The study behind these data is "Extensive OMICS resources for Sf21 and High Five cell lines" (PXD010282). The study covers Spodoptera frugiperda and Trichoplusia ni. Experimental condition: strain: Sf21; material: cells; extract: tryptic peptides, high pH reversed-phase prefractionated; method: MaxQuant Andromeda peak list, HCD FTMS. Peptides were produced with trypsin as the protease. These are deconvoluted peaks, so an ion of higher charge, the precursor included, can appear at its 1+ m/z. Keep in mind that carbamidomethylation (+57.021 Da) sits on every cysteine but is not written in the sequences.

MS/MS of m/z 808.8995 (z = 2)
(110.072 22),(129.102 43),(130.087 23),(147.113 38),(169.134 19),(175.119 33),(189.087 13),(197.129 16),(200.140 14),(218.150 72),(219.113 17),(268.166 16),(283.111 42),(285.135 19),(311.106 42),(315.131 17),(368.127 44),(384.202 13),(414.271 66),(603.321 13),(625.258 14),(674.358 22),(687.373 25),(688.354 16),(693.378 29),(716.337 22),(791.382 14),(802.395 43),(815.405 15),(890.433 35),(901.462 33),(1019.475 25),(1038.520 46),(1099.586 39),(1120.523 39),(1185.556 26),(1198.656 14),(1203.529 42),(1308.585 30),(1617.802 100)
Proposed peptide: TSSGVFHVDGSEPVAK
Match confidence: 99%
Modified residues: none
Elemental formula: C70H109N19O25
Calculated mass: 1615.7842 Da
Error: +0.2 ppm
Explained intensity: 47%
Bond coverage: 8 of 15
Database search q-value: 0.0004
Species: Spodoptera frugiperda
Matched peaks:
(110.072 22) <immonium H>,(129.102 43) <y(1)-H2O>,(130.087 23) <y(1)-NH3>,(147.113 38) <y(1)>,(169.134 19) <n/a>,(175.119 33) <n/a>,(189.087 13) <b(2)>,(197.129 16) <n/a>,(200.140 14) <y(2)-H2O>,(218.150 72) <y(2)>,(219.113 17) <n/a>,(268.166 16) <internal-PVA>,(283.111 42) <n/a>,(285.135 19) <n/a>,(311.106 42) <n/a>,(315.131 17) <b(4)-H2O>,(368.127 44) <n/a>,(384.202 13) <internal-VFH>,(414.271 66) <y(4)>,(603.321 13) <n/a>,(625.258 14) <n/a>,(674.358 22) <n/a>,(687.373 25) <y(7)>,(688.354 16) <n/a>,(693.378 29) <n/a>,(716.337 22) <b(7)>,(791.382 14) <n/a>,(802.395 43) <y(8)>,(815.405 15) <b(8)>,(890.433 35) <n/a>,(901.462 33) <y(9)>,(1019.475 25) <n/a>,(1038.520 46) <y(10)>,(1099.586 39) <n/a>,(1120.523 39) <n/a>,(1185.556 26) <n/a>,(1198.656 14) <n/a>,(1203.529 42) <b(12)>,(1308.585 30) <n/a>,(1617.802 100) <n/a>